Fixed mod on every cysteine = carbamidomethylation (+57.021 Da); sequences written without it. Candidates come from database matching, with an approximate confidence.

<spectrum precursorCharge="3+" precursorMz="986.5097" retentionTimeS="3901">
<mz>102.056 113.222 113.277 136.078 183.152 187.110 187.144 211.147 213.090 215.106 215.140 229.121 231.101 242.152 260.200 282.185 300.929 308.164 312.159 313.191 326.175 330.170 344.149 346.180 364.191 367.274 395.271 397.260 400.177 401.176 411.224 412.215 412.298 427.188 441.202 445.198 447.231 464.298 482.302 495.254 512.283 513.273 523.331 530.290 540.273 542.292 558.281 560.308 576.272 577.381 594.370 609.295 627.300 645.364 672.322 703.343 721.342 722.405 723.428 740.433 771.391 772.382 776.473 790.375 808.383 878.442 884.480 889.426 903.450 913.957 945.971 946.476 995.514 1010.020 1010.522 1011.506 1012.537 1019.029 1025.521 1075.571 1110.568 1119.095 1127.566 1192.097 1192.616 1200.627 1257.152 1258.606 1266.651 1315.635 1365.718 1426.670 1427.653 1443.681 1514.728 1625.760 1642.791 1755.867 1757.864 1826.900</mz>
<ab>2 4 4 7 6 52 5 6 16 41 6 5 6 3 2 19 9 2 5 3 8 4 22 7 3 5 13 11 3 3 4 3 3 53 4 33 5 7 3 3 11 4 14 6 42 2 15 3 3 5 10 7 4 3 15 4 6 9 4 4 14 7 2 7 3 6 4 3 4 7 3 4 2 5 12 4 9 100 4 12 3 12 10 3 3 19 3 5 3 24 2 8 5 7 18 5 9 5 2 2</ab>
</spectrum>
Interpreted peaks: 1019.029 y18^2+, 427.188 b4-18, 187.110 a2, 540.273 b5-18, 215.106 b2, 445.198 b4, 1315.635 y11, 344.149 b3, 282.185 int(PLA), 1200.627 y21^2+, 1514.728 y13, 213.090 int(ET-18), 672.322 y5, 558.281 b5, 771.391 y6, 523.331 int(PLALQ), 395.271 int(IPLA), 1119.095 y20^2+, 1010.522 y18-17^2+, 1075.571 y19^2+, 397.260 y3, 512.283 y4, 594.370 int(PLALQA), 1127.566 y9, 1012.537 y8, 1642.791 y14, 1426.670 y12-17, 346.180 int(LYS-18), 1443.681 y12, 790.375 b7-18, 136.078 imm Y, 913.957 y16^2+, 211.147 int(IP), 878.442 y15^2+, 215.140 int(TL), 530.290 a5, 231.101 int(ET), 183.152 int(IP-28), 721.342 b6, 1755.867 y15, 1258.606 y10, 1010.020 y18-18^2+, 229.121 int(VE), 312.159 int(VET-18), 187.144 int(TL-28), 1625.760 y14-17, 884.480 y7, 703.343 b6-18, 903.450 b8-18, 330.170 int(VET), 1257.152 y22^2+, 808.383 b7, 364.191 int(LYS), 242.152 int(LQ), 1192.097 y21-17^2+, 1110.568 y20-17^2+, 313.191 int(ALQ), 102.056 imm E, 995.514 y8-17, 1826.900 y16, 260.200 y2
Candidates:
  DVETLYSIPLALQAQGMDQIVCDHLK (0.99)
PTMs: only the fixed ones | Precursor mass error: +13.5 ppm | Cleavages seen: 22 of 25 | From protein: CTP synthase (pyrG, A0AAW9JQY5) | Location: 241-266 | Precursor neutral mass: 2956.507 Da | Order not fixed by the main ion series: D1-V2, P9-L10, L25-K26

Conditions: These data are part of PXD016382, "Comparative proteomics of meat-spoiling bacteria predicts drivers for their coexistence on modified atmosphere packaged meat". Experimental condition: material: bacterial cells; medium: meat simulation medium; time: exponential growth phase. Proteins were cut into peptides with trypsin. Mass spectrometer Q Exactive HF-X, fragmentation HCD.